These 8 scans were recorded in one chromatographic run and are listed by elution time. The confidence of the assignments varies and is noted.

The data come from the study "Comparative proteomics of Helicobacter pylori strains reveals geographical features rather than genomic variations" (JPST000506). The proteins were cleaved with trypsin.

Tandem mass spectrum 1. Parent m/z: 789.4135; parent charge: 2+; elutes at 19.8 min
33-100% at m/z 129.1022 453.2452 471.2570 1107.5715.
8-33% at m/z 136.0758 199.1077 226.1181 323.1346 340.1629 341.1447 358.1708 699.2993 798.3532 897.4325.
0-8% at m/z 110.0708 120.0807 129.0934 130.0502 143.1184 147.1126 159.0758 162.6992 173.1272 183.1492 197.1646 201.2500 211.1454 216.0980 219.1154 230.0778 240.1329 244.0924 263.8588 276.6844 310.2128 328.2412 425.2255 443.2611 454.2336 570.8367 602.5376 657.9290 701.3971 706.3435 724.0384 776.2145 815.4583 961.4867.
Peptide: DNKLPIVVC[+57.0215]NMFK
Confidence: very strong, 99%
Other contenders: none close
Theoretical neutral mass: 1576.8106 Da | Precursor error: +1.2 ppm | Bonds covered: 8 of 12 | From protein: Uridylate kinase (pyrH, P56106) | Organism: Helicobacter pylori | Order not shown by the fragments: D1-N2, P5-I6, C9-N10, M11-F12
Assigned peaks: 147.1126 y(1) | 425.2255 y(3) | 699.2993 y(5) | 798.3532 y(6) | 897.4325 y(7) | 1107.5715 y(9) | 230.0778 b(2) | 358.1708 b(3) | 471.2570 b(4) | 129.1022 y(1)-H2O | 340.1629 b(3)-H2O | 341.1447 b(3)-NH3 | 453.2452 b(4)-H2O | 454.2336 b(4)-NH3 | 443.2611 a(4) | 183.1492 int. LP-CO | 211.1454 int. LP | 310.2128 int. PIV | 120.0807 imm. F

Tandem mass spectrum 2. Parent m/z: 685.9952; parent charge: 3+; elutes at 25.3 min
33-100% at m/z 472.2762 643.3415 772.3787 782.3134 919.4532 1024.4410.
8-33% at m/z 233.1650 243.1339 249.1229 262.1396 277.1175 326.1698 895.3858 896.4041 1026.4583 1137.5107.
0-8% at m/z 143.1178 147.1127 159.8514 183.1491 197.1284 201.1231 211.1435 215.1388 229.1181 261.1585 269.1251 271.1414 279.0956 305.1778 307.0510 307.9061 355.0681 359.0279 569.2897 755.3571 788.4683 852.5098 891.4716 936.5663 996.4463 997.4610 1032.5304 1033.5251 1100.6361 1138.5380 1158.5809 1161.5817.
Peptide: MRDYSELEIFEGNPLDK
Confidence: very strong, 99%
Other contenders: none close
Theoretical neutral mass: 2054.9619 Da | Precursor error: +0.9 ppm | Bonds covered: 9 of 16 | Order not shown by the fragments: M1-E6, G12-N13, P14-L15
Assigned peaks: 147.1127 y(1) | 262.1396 y(2) | 472.2762 y(4) | 643.3415 y(6) | 772.3787 y(7) | 919.4532 y(8) | 1032.5304 y(9) | 1161.5817 y(10) | 782.3134 b(6) | 1024.4410 b(8) | 569.2897 y(5)-NH3 | 755.3571 y(7)-NH3 | 996.4463 a(8) | 183.1491 int. PL-CO | 201.1231 int. LD-CO | 211.1435 int. PL | 215.1388 int. EL-CO | 229.1181 int. LD | 233.1650 int. IF-CO | 243.1339 int. EL | 249.1229 int. FE-CO | 261.1585 int. IF | 269.1251 int. GNP | 277.1175 int. FE | 279.0956 int. DY | 326.1698 int. PLD | 997.4610 a(8) M+1 | 1033.5251 y(9) M+1

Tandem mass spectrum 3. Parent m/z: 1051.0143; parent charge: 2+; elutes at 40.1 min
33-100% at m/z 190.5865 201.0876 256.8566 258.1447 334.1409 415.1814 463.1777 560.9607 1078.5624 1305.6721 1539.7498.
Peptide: FDAEVAYNLALNNYEVQK
Confidence: strong, 90%
Other contenders: none close
Theoretical neutral mass: 2100.0164 Da | Precursor error: -1.1 ppm | Bonds covered: 5 of 17 | Order not shown by the fragments: F1-A3, A6-Y7, N8-L9, A10-K18
Assigned peaks: 1078.5624 y(9) | 1305.6721 y(11) | 1539.7498 y(13) | 334.1409 b(3) | 463.1777 b(4) | 258.1447 y(2)-NH3 | 201.0876 int. AE | 415.1814 int. DAEV

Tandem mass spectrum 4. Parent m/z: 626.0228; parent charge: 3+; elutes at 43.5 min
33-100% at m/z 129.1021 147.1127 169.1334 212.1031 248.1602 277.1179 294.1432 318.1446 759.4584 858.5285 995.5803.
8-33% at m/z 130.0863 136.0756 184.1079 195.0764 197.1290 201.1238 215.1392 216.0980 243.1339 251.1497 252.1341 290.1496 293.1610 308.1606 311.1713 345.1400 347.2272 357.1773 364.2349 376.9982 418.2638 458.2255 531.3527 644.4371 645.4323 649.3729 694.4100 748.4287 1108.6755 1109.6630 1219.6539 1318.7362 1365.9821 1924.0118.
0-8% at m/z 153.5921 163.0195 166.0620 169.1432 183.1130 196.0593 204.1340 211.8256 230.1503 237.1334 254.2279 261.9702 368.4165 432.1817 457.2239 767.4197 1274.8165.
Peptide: NPVTNELIHVDLLAVTK
Confidence: very strong, 99%
Other contenders: none close
Theoretical neutral mass: 1875.0466 Da | Precursor error: +0.0 ppm | Bonds covered: 12 of 16 | From protein: Large ribosomal subunit protein bL25 (rplY, P56078) | Organism: Helicobacter pylori | Order not shown by the fragments: N1-P2, T4-L7
Assigned peaks: 147.1127 y(1) | 248.1602 y(2) | 347.2272 y(3) | 418.2638 y(4) | 531.3527 y(5) | 644.4371 y(6) | 759.4584 y(7) | 858.5285 y(8) | 995.5803 y(9) | 1108.6755 y(10) | 212.1031 b(2) | 311.1713 b(3) | 129.1021 y(1)-H2O | 130.0863 y(1)-NH3 | 230.1503 y(2)-H2O | 201.1238 y(4)-NH3^2 | 195.0764 b(2)-NH3 | 293.1610 b(3)-H2O | 294.1432 b(3)-NH3 | 184.1079 a(2) | 169.1334 int. PV-CO | 197.1290 int. PV | 215.1392 int. EL-CO | 216.0980 int. TN | 237.1334 int. HV | 243.1339 int. EL | 251.1497 int. IH | 345.1400 int. TNE | 357.1773 int. NEL | 364.2349 int. LIH | 458.2255 int. TNEL | 645.4323 y(6) M+1 | 1109.6630 y(10) M+1

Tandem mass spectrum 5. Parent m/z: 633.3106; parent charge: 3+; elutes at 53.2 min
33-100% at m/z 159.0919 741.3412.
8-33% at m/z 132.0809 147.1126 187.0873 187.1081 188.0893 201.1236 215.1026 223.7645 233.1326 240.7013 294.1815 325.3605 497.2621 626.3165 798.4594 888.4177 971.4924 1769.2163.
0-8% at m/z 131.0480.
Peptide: VM[+15.9949]HILDVWFDSGSTFK
Confidence: strong, 90%
Other contenders: none close
Theoretical neutral mass: 1896.9080 Da | Precursor error: +1.0 ppm | Bonds covered: 6 of 15 | From protein: Isoleucine--tRNA ligase (ileS, Q9ZJJ1) | Organism: Helicobacter pylori | Order not shown by the fragments: V1-I4, L5-W8, S11-T14
Assigned peaks: 147.1126 y(1) | 294.1815 y(2) | 626.3165 y(6) | 741.3412 y(7) | 888.4177 y(8) | 497.2621 b(4) | 187.1081 int. DV-CO | 215.1026 int. DV | 159.0919 imm. W

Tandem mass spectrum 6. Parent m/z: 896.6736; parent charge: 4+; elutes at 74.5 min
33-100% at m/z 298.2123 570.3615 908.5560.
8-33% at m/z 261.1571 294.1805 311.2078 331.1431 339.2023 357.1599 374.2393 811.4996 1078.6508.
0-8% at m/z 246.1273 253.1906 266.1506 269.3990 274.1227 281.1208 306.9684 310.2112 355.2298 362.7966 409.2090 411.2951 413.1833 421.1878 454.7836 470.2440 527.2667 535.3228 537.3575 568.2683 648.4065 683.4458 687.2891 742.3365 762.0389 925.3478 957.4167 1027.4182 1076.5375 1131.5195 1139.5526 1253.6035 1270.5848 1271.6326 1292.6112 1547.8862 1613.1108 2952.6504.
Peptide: IFC[+57.0215]SC[+57.0215]STSFGESPNSNTC[+57.0215]PVC[+57.0215]LGLPGALPVLNK
Confidence: strong, 90%
Other contenders: none close
Theoretical neutral mass: 3582.6615 Da | Precursor error: +1.0 ppm | Bonds covered: 9 of 32 | From protein: Aspartyl/glutamyl-tRNA(Asn/Gln) amidotransferase subunit B (gatB, O25372) | Organism: Helicobacter pylori | Order not shown by the fragments: I1-F2, S4-C18, P19-L22, G23-L24, G26-A27, P29-V30, L31-K33
Assigned peaks: 374.2393 y(3) | 570.3615 y(5) | 683.4458 y(6) | 811.4996 y(8) | 908.5560 y(9) | 454.7836 y(9)^2 | 1078.6508 y(11) | 1547.8862 y(15) | 261.1571 b(2) | 421.1878 b(3) | 925.3478 b(8)-H2O | 246.1273 int. C[+57.0215]L-CO | 274.1227 int. C[+57.0215]L | 310.2112 int. LPV | 331.1431 int. C[+57.0215]LG | 339.2023 int. LPGA | 357.1599 int. C[+57.0215]PV | 413.1833 int. PNSN | 470.2440 int. PVC[+57.0215]L | 527.2667 int. PVC[+57.0215]LG | 535.3228 int. PGALPV

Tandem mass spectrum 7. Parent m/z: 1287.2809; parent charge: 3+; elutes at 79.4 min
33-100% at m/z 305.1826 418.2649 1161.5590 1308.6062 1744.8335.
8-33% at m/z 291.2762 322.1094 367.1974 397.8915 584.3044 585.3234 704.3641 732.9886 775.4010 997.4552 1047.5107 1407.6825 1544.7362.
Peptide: [-17.0265]-QASITMGPSGDSGAATAFLDAALAQHVFNSANAGNDLSAK
Confidence: weak, 60%
Other contenders: none close
Assigned peaks: 305.1826 y(3) | 418.2649 y(4) | 704.3641 y(7) | 775.4010 y(8) | 1047.5107 y(11) | 1161.5590 y(12) | 1308.6062 y(13) | 1407.6825 y(14) | 1544.7362 y(15)

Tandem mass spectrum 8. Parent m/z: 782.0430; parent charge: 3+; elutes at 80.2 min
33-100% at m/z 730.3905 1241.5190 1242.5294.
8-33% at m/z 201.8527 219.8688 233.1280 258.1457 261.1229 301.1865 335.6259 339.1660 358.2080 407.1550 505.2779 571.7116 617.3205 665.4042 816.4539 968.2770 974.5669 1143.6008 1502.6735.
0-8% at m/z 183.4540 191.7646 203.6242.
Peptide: [-17.0265]-QLGGMLNHYDEPYLPQFGPGK
Confidence: strong, 90%
Other contenders: none close
Theoretical neutral mass: 2343.0994 Da | Precursor error: +3.3 ppm | Bonds covered: 6 of 20 | From protein: Hop family outer membrane protein HopG (hopG, A0A7K1NYY5) | Organism: Helicobacter pylori | Order not shown by the fragments: Q1-G4, M5-E11, P12-L14, P15-Q16, P19-K21
Assigned peaks: 301.1865 y(3) | 358.2080 y(4) | 505.2779 y(5) | 730.3905 y(7) | 339.1660 b(4) | 1241.5190 b(11) | 233.1280 int. PY-CO | 261.1229 int. PY | 1242.5294 b(11) M+1